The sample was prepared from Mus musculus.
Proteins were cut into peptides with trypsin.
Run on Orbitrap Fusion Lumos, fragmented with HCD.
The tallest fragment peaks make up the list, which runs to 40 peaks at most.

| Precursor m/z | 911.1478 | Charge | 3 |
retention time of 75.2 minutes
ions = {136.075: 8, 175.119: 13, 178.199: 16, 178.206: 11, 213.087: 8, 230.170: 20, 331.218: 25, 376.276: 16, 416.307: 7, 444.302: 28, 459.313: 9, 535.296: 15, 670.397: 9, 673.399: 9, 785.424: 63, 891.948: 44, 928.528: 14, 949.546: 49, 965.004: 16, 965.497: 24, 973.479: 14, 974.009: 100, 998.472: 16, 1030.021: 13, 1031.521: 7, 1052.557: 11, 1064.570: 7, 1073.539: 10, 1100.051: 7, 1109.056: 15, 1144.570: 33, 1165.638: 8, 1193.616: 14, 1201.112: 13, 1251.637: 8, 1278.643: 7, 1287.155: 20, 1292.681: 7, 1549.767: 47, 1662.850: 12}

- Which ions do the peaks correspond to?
  175.119: y1 | 673.399: y6 | 949.546: y8 | 1064.570: y9 | 1193.616: y10 | 1292.681: y11 | 1549.767: y13 | 1662.850: y14 | 974.009: y16^2 | 1031.521: y17^2 | 1144.570: y19^2 | 1201.112: y20^2 | 331.218: b1 | 444.302: b2 | 670.397: b4 | 785.424: b5 | 535.296: b7^2 | 891.948: b13^2 | 973.479: b14^2 | 1030.021: b15^2 | 1073.539: b16^2 | 1109.056: b17^2 | 965.004: y16-H2O^2 | 965.497: y16-NH3^2 | 1052.557: b7-NH3 | 1165.638: b8-NH3 | 1100.051: b17-H2O^2 | 416.307: a2 | 136.075: Imm-Y | 230.170: intact tag

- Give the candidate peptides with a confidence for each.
  [+229.1629]-TLPEDQRLPC[+57.0215]VEDYLSAILNR
Estimated confidence: 99%
Other candidates: nothing close